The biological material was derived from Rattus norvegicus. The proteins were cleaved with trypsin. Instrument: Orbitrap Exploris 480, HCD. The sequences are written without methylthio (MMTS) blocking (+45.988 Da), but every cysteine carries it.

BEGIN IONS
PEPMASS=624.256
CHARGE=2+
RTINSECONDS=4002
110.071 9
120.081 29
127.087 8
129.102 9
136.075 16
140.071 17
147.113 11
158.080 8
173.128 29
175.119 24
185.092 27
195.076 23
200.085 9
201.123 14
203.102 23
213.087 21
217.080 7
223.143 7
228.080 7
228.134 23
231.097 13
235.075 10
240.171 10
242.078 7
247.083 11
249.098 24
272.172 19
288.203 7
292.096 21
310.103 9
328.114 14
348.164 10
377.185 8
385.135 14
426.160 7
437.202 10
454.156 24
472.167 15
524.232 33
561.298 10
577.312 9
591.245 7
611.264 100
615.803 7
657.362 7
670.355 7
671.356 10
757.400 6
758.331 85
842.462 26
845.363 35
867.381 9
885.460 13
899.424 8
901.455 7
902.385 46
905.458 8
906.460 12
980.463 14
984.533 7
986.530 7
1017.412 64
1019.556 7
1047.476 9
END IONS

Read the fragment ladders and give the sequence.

The precursor's neutral mass is 1246.497 Da, given m/z 624.256 and charge 2+.

The y series is read from the C-terminus and starts from water plus a proton (19.018):
y1 175.119: +156.101 = R
y2 288.203: +113.084 = L/I
y3 437.202: +148.999 = C(+45.99)
y4 524.232: +87.030 = S
y5 611.264: +87.032 = S
y6 758.331: +147.067 = F
y7 845.363: +87.032 = S
y8 902.385: +57.022 = G
y9 1017.412: +115.027 = D
How far from the last y ion to MH+? 230.09 = perhaps E + T, or M + V (order unknown)

Together the steps give <gap 230.09>DGSFSSCLR, with each open stretch written as its mass. Mass does not tell L from I, so L stands for either.

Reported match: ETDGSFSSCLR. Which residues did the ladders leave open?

ET weighs 230.090, for the gap of 230.09.
Its calculated mass is 1246.496 Da, and the precursor gives 1246.497.

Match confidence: 99%
Identified fragments: 611.264 y5 | 758.331 y6 | 1017.412 y9 | 902.385 y8 | 845.363 y7 | 524.232 y4 | 120.081 imm. F | 175.119 y1 | 203.102 a2 | 213.087 b2-H2O | 472.167 b5-H2O | 328.114 b3-H2O | 385.135 b4-H2O | 231.097 b2 | 437.202 y3 | 288.203 y2 | 217.080 internal TD